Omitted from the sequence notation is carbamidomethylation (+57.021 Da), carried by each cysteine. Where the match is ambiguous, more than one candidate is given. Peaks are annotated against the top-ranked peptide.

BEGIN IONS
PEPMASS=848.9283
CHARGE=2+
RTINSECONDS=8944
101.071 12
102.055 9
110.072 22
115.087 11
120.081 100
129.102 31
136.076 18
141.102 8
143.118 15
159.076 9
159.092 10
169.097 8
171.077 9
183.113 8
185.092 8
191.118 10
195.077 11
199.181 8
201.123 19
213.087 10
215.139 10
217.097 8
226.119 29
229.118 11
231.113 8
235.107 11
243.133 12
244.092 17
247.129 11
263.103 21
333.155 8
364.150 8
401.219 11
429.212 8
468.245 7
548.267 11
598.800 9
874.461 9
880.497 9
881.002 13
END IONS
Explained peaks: [(101.071, "a1"), (102.055, "immonium E"), (120.081, "immonium F"), (229.118, "y2-H2O"), (247.129, "y2"), (333.155, "b3"), (429.212, "b4-NH3")]
Best hit: QFGIIDQIETSAFDL, tentative / SIGCVGPKVNNSHAEK, speculative
Measured neutral mass: 1695.842 Da

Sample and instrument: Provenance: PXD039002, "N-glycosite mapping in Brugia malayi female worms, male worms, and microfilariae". The sample was obtained from Brugia malayi. Sample conditions: material: microfilariae; time: microfilariae; treatment: PNGase F deglycosylation in 18O water; extract: total tryptic peptides (no enrichment). The protease here was trypsin. Run on Q Exactive, fragmented with HCD.